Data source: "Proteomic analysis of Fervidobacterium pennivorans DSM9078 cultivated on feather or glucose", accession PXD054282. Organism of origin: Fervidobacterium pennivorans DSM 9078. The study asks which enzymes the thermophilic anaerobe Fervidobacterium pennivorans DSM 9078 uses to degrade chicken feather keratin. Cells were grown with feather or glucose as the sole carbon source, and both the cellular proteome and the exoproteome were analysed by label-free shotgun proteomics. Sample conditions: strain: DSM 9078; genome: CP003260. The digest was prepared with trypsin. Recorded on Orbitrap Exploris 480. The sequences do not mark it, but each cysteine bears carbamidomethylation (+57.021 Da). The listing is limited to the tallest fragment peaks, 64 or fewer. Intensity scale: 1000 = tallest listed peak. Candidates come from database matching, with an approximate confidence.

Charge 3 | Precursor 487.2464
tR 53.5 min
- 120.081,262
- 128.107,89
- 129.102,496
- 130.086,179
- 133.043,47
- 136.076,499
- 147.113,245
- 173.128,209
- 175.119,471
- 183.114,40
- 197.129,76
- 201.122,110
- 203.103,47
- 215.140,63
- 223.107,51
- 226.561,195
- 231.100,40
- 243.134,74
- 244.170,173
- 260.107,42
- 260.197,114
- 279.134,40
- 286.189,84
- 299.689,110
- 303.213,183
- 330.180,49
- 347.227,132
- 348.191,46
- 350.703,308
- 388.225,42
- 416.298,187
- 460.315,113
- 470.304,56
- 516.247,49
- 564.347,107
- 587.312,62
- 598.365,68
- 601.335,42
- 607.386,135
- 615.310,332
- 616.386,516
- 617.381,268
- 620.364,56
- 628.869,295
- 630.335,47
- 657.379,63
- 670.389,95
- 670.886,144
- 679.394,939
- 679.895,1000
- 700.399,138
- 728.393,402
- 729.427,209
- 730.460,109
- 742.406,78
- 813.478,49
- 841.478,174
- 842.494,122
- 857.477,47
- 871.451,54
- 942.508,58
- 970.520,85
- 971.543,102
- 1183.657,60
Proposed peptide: CDKAQSYFLSIK
Confidence in the match: 0.99
Other contenders: none in contention
Theoretical neutral mass: 1458.7177 Da
Precursor error: -0.2 ppm
Measured neutral mass: 1458.717 Da
Order taken from the database: C1-Q5, S6-Y7
Explained peaks:
136.076,imm Y
129.102,y1-H2O
120.081,imm F
147.113,y1
130.086,y1-NH3
607.386,y5
347.227,y3
260.197,y2
460.315,y4
133.043,a1
857.477,y7
Looks chimeric with: VTEREILEAIKR (3+, m/z 486.29): y1 175.119, b2 201.122, y2 303.213, y3 416.298, b5 615.310, b6 728.393, b7 841.478, b8 970.520